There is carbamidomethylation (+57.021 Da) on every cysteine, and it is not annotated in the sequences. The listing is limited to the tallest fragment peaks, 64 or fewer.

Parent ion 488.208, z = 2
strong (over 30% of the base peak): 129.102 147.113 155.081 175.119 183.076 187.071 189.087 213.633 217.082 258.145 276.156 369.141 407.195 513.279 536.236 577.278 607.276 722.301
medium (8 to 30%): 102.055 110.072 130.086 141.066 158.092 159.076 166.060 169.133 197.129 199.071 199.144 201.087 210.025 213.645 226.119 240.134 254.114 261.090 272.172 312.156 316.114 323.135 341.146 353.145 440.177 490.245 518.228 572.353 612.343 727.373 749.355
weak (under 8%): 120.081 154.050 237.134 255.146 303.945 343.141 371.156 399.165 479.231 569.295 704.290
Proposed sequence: [Gln->pyro-Glu]-QAADAEMEK
Confidence in the match: 99%
Alternatives: none
Theoretical neutral mass: 974.4015 Da | Share of listed intensity explained: 58% | Bond coverage: 7 of 8 | Taxon: Mus musculus
What each peak is:
* 147.11 = y1
* 276.16 = y2
* 407.20 = y3
* 536.24 = y4
* 607.28 = y5
* 722.30 = y6
* 183.08 = b2
* 254.11 = b3
* 369.14 = b4
* 440.18 = b5
* 129.10 = y1-H2O
* 130.09 = y1-NH3
* 258.15 = y2-H2O
* 518.23 = y4-H2O
* 704.29 = y6-H2O
* 353.15 = y6-NH3 2+
* 155.08 = a2
* 226.12 = a3
* 341.15 = a4
* 159.08 = internal AD-CO
* 187.07 = internal AD
* 201.09 = internal AE
* 261.09 = internal EM
* 316.11 = internal DAE
* 102.06 = E immonium

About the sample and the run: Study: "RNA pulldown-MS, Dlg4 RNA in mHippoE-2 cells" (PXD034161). Sample source (organism): Mus musculus. Conditions of this sample: strain: mHippoE-2; material: hippocampal cell line lysate; extract: RNA pulldown, streptavidin-agarose, biotin elution. Cleavage enzyme: trypsin. Run on Q Exactive HF.